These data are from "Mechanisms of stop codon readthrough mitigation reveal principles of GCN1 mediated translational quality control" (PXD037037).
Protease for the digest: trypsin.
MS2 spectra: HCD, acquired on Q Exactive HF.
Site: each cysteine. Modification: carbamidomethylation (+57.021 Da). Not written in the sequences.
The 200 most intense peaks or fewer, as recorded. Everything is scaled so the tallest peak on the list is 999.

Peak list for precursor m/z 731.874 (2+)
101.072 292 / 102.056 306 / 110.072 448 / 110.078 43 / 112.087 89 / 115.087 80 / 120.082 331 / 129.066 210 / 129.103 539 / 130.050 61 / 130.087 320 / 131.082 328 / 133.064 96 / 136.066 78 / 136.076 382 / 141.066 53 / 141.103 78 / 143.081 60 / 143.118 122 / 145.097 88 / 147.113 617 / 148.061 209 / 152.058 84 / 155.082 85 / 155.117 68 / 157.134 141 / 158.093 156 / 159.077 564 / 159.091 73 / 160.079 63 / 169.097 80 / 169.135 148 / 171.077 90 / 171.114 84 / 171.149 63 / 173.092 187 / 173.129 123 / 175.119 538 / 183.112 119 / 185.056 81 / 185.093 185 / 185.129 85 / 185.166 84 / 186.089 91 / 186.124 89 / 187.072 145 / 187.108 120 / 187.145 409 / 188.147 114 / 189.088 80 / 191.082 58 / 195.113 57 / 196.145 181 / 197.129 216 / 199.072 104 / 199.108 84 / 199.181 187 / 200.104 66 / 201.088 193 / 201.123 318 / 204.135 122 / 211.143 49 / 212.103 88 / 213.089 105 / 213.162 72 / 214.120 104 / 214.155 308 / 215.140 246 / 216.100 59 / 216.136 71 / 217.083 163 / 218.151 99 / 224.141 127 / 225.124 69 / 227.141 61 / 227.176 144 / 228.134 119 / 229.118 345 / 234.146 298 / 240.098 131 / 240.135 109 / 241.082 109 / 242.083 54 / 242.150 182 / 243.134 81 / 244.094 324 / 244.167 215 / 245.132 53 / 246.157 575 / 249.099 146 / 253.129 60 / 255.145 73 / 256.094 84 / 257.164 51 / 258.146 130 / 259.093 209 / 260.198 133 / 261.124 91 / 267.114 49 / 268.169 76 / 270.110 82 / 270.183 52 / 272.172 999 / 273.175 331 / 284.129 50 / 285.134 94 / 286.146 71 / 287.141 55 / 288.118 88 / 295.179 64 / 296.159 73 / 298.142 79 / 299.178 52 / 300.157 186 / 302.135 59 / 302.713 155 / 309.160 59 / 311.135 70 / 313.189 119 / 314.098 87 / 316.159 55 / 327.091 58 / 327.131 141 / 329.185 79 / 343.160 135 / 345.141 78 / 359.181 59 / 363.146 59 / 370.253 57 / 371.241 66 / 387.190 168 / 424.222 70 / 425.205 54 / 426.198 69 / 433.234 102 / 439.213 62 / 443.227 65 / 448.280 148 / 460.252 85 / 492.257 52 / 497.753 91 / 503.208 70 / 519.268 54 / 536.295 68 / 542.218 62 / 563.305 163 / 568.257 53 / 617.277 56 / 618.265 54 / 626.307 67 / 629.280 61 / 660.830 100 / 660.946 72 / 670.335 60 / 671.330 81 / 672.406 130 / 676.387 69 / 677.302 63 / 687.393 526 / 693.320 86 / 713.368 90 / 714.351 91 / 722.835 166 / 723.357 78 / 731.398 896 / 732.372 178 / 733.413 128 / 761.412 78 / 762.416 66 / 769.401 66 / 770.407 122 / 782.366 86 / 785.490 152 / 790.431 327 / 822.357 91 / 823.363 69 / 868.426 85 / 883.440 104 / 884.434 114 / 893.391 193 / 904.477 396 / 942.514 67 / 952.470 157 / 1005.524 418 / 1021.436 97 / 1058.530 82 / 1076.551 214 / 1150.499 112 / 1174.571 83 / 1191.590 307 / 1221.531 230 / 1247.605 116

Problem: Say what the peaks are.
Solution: y1 147.11, y2 234.15, y4 448.28, y5 563.31, y6 676.39, y8 790.43, y9 904.48, y10 1005.52, y12 1191.59, b2 159.08, b4 387.19, y1-H2O 129.10, y1-NH3 130.09, y2-H2O 216.14, y12-NH3 1174.57, b2-H2O 141.07, a2 131.08, a3 244.17, precursor-NH3^2+ 723.36, GGL internal 228.13, DAT-H2O internal 270.11, DAT internal 288.12, AID internal 300.16, GGLD internal 343.16, b2 M+1 160.08

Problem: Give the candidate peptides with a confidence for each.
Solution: SAIDATNGGLDTLSK (very strong)